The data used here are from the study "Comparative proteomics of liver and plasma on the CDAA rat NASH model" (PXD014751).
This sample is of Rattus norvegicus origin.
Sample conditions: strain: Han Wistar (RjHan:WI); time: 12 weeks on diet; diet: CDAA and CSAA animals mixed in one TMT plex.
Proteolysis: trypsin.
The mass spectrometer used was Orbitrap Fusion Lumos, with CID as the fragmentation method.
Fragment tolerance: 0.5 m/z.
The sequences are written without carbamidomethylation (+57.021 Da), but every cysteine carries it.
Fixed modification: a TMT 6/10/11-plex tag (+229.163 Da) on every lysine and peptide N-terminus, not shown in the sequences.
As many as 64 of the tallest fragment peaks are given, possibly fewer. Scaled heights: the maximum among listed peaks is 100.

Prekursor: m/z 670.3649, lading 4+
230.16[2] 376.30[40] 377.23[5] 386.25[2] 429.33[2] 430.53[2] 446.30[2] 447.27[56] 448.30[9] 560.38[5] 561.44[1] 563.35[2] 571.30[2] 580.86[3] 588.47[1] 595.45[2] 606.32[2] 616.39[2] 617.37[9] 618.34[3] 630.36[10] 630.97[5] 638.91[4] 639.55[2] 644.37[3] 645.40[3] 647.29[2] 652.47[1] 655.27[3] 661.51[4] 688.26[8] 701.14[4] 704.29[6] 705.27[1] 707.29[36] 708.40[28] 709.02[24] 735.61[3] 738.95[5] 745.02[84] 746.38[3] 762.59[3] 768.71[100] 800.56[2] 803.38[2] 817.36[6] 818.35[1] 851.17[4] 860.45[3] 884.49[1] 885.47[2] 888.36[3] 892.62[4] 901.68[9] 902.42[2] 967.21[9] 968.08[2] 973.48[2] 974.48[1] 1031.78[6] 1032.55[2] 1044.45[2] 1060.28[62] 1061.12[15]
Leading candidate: TITVSQDEGVRPSTTMEGLAK
Certainty: 0.99
Next best: none in contention
PTMs: only the fixed ones | Monoisotopic mass: 2677.4362 Da
Fragment assignments: b18++ = 1060.28; y2+ = 447.27; y1+ = 376.30; b10++ = 630.36; y2+ isotope = 448.30; b16++ = 967.21; b15++ or y15-H2O++ = 901.68; y4+ = 617.37; b17++ = 1031.78; y1+ isotope = 377.23; y3+ = 560.38; b14++ = 851.17; y5+ = 746.38; y6-NH3+ = 860.45; b4+ = 644.37; y4+ isotope = 618.34; y2-H2O+ = 429.33; b13++ = 800.56; y3+ isotope = 561.44